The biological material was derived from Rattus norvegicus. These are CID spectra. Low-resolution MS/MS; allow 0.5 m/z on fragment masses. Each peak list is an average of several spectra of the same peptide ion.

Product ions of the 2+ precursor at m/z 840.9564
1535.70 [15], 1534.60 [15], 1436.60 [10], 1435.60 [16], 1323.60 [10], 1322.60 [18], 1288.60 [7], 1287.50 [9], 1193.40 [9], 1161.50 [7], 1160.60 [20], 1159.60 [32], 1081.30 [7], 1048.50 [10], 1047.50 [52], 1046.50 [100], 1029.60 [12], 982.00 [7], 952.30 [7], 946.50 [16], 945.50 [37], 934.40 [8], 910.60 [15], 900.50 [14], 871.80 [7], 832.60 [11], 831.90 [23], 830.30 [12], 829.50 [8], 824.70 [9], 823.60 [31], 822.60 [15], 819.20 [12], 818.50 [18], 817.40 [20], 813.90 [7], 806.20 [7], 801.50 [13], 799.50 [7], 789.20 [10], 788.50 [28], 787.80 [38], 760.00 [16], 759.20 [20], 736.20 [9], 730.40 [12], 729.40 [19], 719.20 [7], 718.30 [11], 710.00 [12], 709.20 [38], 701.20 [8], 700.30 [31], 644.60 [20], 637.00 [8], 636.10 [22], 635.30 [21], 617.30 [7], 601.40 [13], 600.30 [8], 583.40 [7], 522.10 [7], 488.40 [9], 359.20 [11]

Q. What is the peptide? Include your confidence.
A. YTEQITSEKLELVK (0.99)

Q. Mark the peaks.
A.
359.20 → y3
522.10 → b4
583.40 → y5-H2O
601.40 → y5
617.30 → b5-H2O
635.30 → b5
644.60 → y11^2
718.30 → b6-H2O
729.40 → y6
730.40 → y6+i
736.20 → b6
806.20 → b7-NH3
831.90 → precursor-H2O^2
934.40 → b8-H2O
945.50 → y8
946.50 → y8+i
952.30 → b8
1029.60 → y9-NH3
1046.50 → y9
1047.50 → y9+i
1159.60 → y10
1160.60 → y10+i
1193.40 → b10
1322.60 → b11
1323.60 → b11+i
1435.60 → b12
1436.60 → b12+i
1534.60 → b13
1535.70 → b13+i